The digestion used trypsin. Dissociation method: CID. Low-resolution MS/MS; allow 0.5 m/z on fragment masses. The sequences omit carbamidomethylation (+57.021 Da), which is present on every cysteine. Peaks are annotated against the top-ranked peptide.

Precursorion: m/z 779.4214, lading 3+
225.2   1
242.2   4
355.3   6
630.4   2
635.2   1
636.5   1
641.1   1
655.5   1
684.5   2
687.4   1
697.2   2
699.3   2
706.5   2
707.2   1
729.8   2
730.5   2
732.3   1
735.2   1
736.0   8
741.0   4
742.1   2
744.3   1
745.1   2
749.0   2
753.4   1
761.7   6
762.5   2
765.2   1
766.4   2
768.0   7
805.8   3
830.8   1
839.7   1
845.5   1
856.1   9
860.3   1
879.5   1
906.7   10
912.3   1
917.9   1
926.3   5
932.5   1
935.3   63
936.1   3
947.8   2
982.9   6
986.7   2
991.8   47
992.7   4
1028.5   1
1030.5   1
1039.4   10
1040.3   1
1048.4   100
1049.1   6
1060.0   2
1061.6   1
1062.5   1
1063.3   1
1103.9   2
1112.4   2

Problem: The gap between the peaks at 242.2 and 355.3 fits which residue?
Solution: Between the peaks lies a gap of 113.1, matching leucine or isoleucine (L/I), for which the residue mass is 113.1.

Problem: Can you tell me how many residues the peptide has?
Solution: Peptide length = 20 residues.

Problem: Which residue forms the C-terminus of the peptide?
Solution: It is arginine (R).

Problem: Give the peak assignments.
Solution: 805.8 -> y_13²⁺ | 856.1 -> y_14²⁺ | 906.7 -> y_15²⁺ | 935.3 -> y_16²⁺ | 991.8 -> y_17²⁺ | 1048.4 -> y_18²⁺ | 242.2 -> b_2 | 355.3 -> b_3 | 1039.4 -> y_18-H2O²⁺

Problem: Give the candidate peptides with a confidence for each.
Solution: IQLLGTTELSFYNLLPDKDR
Chance of being right: 99%

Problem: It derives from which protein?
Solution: HPr kinase/phosphorylase (hprK, A6QF68), residues 50 to 69.

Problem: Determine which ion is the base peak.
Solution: Peak at m/z 1048.4, assigned y_18²⁺: the last 18 residues (LLGTTELSFYNLLPDKDR), charge 2+.